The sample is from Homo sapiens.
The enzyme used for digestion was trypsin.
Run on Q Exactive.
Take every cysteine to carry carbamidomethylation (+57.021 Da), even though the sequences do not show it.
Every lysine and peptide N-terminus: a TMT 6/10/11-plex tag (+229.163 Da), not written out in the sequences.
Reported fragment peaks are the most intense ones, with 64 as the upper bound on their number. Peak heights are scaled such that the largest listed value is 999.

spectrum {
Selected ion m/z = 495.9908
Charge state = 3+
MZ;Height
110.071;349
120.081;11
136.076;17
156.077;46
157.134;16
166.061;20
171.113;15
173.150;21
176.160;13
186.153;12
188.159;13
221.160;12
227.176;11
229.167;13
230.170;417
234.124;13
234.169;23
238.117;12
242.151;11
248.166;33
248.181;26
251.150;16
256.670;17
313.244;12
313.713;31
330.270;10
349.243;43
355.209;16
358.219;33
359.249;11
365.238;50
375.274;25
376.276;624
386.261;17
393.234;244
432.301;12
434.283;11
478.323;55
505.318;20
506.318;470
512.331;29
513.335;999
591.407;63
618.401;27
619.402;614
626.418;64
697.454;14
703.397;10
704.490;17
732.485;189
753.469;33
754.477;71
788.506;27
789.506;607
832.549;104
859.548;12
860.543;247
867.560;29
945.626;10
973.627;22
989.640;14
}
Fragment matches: y1 at 376.276; y2 at 513.335; y3 at 626.418; y3²⁺ at 313.713; y4 at 697.454; y5 at 754.477; y6 at 867.560; y6²⁺ at 434.283; b1 at 393.234; b2 at 506.318; b3 at 619.402; b4 at 732.485; b5 at 789.506; b6 at 860.543; b7 at 973.627; y1-NH3 at 359.249; a1 at 365.238; a2 at 478.323; a3 at 591.407; a4 at 704.490; a6 at 832.549; a7 at 945.626; LG internal at 171.113; LL internal at 227.176; LGA internal at 242.151; IH internal at 251.150; immonium H at 110.071; immonium Y at 136.076; intact tag at 230.170
Top candidate: YLLLGAIHK
Confidence: very high
Mods: only the fixed ones | Formula: C66[13C]8H122N14[15N]2O15 | Theoretical neutral mass: 1484.9485 Da | Precursor mass error: +1.4 ppm | Matched intensity: 89% | Bond coverage: 8 of 8 | Protein match: Tetratricopeptide repeat protein 39C (TTC39C, Q8N584) | Protein positions: 488-496 | Stretches of unproven order: none